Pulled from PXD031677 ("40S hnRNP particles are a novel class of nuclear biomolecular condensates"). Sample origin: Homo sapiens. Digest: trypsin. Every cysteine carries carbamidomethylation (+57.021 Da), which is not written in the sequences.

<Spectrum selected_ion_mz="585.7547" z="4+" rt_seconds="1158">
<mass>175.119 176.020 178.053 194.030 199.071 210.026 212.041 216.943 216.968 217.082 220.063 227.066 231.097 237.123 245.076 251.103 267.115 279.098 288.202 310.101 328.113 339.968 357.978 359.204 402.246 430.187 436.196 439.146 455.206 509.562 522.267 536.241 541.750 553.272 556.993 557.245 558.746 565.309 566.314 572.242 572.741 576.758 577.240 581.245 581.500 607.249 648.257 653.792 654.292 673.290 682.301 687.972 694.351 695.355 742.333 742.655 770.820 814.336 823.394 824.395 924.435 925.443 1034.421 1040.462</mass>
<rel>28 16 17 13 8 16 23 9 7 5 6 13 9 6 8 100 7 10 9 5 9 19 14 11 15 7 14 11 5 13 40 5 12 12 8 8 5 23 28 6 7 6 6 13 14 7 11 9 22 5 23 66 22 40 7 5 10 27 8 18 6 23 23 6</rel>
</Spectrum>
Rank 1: DYTYRDYGHSSSRDDYPSR
Reliability: firm, 99%
Modifications: none
Elemental formula: C99H138N30O37
Calculated mass: 2338.9839 Da
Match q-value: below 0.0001
Neutral mass: 2338.990 Da
Residues the ladder does not order: Y4-D6, H9-S10, S11-D15, P17-S18
Fragment ions: y1 at 175.12, a2 at 251.10, b2 at 279.10, y3 at 359.20, y11^3 at 436.20, y12^3 at 455.21, y13^3 at 509.56, y4 at 522.27, y9^2 at 541.75, y18^4 at 556.99, y18^4 iso1 at 557.25, b9-H2O^2 at 577.24, precursor-H2O^4 at 581.25, precursor-NH3^4 at 581.50, y11^2 at 653.79, y16^3 at 654.29, y12^2 at 682.30, y17^3 at 687.97, y18^3 at 742.33, b6 at 814.34, b8 at 1034.42
Apparently also in the isolation window: EDTEEYNLR/2 at m/z 584.76, with b2 at 245.08, y2 at 288.20, y3 at 402.25, y4 at 565.31, y5 at 694.35, y6 at 823.39